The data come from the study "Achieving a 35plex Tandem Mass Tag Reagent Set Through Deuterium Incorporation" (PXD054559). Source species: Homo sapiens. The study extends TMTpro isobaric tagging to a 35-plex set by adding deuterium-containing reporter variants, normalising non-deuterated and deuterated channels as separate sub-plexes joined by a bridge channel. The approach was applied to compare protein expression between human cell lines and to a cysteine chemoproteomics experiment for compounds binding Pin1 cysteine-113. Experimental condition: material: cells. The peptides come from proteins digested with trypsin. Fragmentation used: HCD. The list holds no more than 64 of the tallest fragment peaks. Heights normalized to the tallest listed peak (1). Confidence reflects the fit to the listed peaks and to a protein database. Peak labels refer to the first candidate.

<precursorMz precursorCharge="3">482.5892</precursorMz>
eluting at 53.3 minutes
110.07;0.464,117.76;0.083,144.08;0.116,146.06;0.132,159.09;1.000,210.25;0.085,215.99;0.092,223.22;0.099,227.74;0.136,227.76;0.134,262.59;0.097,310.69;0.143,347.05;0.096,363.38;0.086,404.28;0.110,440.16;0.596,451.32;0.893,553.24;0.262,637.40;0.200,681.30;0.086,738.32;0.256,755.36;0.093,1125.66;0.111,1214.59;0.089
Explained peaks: y1+ 451.32 | y2+ 637.40 | b3+ 440.16 | b4+ 553.24 | b5+ 681.30 | b6+ 738.32 | y2-NH3++ 310.69 | a1+ 146.06 | imm(H) 110.07 | imm(W) 159.09
Candidate: (+42.01)-MEHIQGAWK(+304.21)
Probability correct: 0.99
Competing matches: none in contention
PTMs: acetylation on the N-terminus and a TMTpro tag on K9
Cleavages seen: 6 of 8
Protein: RAF proto-oncogene serine/threonine-protein kinase (RAF1, P04049)
Protein positions: 1-9
Neutral mass: 1444.746 Da